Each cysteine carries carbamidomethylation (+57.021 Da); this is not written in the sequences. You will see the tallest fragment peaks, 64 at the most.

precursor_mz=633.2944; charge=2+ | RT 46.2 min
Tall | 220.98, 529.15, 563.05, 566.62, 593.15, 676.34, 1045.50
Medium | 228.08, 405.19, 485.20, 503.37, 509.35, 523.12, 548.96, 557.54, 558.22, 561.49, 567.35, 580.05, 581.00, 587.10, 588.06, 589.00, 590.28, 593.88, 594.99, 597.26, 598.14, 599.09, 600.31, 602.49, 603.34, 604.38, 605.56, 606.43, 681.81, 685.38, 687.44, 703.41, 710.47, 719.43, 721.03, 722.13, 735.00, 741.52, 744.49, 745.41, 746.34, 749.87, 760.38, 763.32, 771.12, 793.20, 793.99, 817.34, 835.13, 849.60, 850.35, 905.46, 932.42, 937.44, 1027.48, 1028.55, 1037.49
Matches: {"NLTSSSLNDISD": 0.99}
Precursor mass error: -3.2 ppm | Share of listed intensity explained: 34% | Bonds covered: 9 of 11 | Precursor neutral mass: 1264.574 Da | Residues whose order the peaks leave open: N1-L2, S11-D12
Marked peaks:
220.98 y2
563.05 y5
676.34 y6
763.32 y7
850.35 y8
937.44 y9
228.08 b2
503.37 b5
590.28 b6
703.41 b7
817.34 b8
932.42 b9
1045.50 b10
746.34 y7-NH3
485.20 b5-H2O
685.38 b7-H2O
1027.48 b10-H2O

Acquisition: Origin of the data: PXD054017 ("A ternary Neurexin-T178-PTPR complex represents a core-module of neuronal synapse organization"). Organisms in this study: Mus musculus and Rattus norvegicus. Multi-epitope affinity purifications with many antibodies against synaptic proteins, using solubilized mouse brain membranes, were analysed by label-free MS to map trans-synaptic protein networks; IgG and target-knockout APs serve as negative controls. Knockdown of the tetraspanin T178B in cultured neurons tested its role in the Neurexin-T178-PTPR core module. Protein cleavage by trypsin. Fragmented by CID. Fragment m/z values are accurate only to about 0.5.